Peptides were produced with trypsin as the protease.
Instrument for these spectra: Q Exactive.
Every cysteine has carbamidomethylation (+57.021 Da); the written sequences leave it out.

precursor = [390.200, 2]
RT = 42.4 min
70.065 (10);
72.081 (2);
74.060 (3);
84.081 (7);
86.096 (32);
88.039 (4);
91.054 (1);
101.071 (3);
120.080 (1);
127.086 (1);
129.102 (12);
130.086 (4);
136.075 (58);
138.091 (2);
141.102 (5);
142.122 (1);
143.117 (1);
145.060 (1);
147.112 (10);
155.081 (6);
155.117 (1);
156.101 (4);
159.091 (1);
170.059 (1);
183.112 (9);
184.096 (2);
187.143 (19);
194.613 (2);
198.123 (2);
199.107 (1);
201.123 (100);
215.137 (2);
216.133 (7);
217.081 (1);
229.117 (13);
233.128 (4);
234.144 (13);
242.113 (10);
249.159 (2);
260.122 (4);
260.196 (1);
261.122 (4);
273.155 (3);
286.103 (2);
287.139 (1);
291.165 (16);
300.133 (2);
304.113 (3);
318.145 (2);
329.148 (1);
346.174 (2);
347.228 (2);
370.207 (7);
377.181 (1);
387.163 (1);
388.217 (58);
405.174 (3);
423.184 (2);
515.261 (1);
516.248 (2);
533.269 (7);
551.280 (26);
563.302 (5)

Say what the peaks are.
147.11 = y1 | 234.14 = y2 | 291.17 = y3 | 388.22 = y4 | 194.61 = y4++ | 551.28 = y5 | 229.12 = b2 | 129.10 = y1-H2O | 130.09 = y1-NH3 | 216.13 = y2-H2O | 273.16 = y3-H2O | 370.21 = y4-H2O | 533.27 = y5-H2O | 88.04 = a1 | 201.12 = a2 | 127.09 = int. PG-CO | 145.06 = int. GS | 155.08 = int. PG | 233.13 = int. YP-CO | 242.11 = int. PGS | 261.12 = int. YP | 318.15 = int. YPG | 405.17 = int. YPGS | 70.07 = imm. P | 84.08 = imm. K-NH3 | 86.10 = imm. L/I | 136.08 = imm. Y

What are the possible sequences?
DLYPGSK - secure

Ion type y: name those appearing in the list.
y1, y2, y3, y4 and y5.